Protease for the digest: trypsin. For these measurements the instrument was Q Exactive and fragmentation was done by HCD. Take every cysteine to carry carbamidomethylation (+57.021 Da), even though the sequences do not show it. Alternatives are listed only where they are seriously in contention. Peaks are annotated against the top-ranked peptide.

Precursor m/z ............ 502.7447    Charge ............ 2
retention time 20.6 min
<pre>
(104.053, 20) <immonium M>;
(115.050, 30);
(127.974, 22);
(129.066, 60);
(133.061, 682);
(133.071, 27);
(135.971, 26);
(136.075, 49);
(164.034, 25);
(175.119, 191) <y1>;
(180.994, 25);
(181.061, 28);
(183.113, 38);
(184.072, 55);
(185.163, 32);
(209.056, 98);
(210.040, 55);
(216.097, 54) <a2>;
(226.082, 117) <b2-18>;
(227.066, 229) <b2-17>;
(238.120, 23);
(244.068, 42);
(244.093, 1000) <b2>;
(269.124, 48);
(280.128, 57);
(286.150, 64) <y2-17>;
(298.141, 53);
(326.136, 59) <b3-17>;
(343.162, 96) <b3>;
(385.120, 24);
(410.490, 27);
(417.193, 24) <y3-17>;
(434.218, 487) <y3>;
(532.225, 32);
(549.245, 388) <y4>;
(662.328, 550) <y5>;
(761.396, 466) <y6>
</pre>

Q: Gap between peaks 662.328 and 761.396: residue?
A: Delta = 99.068; match: valine (V) (residue mass 99.068).

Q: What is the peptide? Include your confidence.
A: DQVIDMQR, 0.99

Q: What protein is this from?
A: Fibrinogen alpha chain (LOC106578169, A0A1S3N9Y0), residues 158 to 165.

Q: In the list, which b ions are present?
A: b2 and b3.

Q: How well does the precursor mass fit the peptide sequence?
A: The error is -0.8 ppm, given a calculated m/z of 502.7451.

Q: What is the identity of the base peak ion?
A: That's b2 at m/z 244.093, in other words the first 2 residues (DQ), charge 1+.